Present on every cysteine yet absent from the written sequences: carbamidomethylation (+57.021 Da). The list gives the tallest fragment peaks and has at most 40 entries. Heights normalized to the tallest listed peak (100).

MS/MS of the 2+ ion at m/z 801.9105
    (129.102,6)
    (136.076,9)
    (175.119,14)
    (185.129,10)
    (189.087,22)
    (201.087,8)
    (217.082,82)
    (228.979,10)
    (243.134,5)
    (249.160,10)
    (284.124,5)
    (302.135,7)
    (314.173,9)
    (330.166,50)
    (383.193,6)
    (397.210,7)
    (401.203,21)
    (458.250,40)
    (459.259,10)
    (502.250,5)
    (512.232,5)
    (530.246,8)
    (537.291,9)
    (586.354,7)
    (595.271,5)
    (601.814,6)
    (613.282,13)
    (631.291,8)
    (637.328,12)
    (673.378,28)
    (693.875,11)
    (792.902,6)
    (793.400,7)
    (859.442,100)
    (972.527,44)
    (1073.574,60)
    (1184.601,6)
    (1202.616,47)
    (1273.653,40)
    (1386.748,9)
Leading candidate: SELAETIGESKPWR
Certainty: 99%
Molecular formula: C70H111N19O24
Precursor mass error: +0.9 ppm
Intensity explained: 92%
Annotation: {"y1": 175.119, "int. LA": 185.129, "a2": 189.087, "int. AE": 201.087, "b2": 217.082, "int. EL": 243.134, "int. AET-H2O": 284.124, "int. AET": 302.135, "int. ELA": 314.173, "b3": 330.166, "b4-H2O": 383.193, "b4": 401.203, "y3": 458.250, "a5": 502.250, "b5-H2O": 512.232, "b5": 530.246, "y9++": 537.291, "y10++": 601.814, "b6-H2O": 613.282, "b6": 631.291, "y11++": 637.328, "y5": 673.378, "y12++": 693.875, "prec-H2O++": 792.902, "prec-NH3++": 793.400, "y7": 859.442, "y8": 972.527, "y9": 1073.574, "y10-H2O": 1184.601, "y10": 1202.616, "y11": 1273.653, "y12": 1386.748}

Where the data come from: Conditions of this sample: organism: Metallosphaera javensis; material: whole cells; treatment: none (host monoculture). The proteins were cleaved with trypsin. Data were collected with HCD fragmentation on Orbitrap Exploris 480.